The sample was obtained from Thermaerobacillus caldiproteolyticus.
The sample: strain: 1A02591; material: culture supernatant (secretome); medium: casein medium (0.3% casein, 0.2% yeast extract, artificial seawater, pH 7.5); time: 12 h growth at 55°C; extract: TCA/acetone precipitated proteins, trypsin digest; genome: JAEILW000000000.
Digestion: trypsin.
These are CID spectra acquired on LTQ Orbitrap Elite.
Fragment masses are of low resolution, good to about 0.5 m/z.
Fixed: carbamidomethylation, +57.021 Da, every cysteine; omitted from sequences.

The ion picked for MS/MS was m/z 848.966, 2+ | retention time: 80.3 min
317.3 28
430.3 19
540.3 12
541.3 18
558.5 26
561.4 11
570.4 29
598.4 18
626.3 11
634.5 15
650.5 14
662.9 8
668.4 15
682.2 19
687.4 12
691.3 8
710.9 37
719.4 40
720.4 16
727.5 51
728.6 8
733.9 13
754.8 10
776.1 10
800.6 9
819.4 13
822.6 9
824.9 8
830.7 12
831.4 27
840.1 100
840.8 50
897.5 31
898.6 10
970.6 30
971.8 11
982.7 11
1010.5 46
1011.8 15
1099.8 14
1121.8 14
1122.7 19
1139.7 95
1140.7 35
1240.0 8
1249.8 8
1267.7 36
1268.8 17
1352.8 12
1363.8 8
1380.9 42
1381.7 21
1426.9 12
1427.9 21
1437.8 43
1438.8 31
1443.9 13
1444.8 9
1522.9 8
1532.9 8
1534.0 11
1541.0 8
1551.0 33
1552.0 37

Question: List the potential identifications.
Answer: RPNTEELGLEQLGIK (prob. 99%)

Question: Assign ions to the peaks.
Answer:
317.3 → y3
430.3 → y4
540.3 → y5-H2O
558.5 → y5
570.4 → a5 or b10++
598.4 → b5
634.5 → b11++
687.4 → y6
691.3 → b12++
719.4 → b13++
727.5 → b6
728.6 → b6 13C
776.1 → b14++
800.6 → y7
822.6 → b7-H2O
840.1 → parent-H2O++
897.5 → b8
898.6 → b8 13C
970.6 → y9
1010.5 → b9
1099.8 → y10
1122.7 → b10-NH3
1139.7 → b10
1140.7 → b10 13C
1240.0 → a11
1249.8 → b11-H2O
1267.7 → b11
1268.8 → b11 13C
1352.8 → a12
1363.8 → b12-NH3
1380.9 → b12
1381.7 → b12 13C
1426.9 → y13-NH3
1437.8 → b13
1438.8 → b13 13C
1443.9 → y13
1444.8 → y13 13C
1532.9 → b14-H2O
1534.0 → b14-NH3
1541.0 → y14
1551.0 → b14
1552.0 → b14 13C

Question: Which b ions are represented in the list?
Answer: b5, b6, b8, b9, b10, b11, b12, b13 and b14.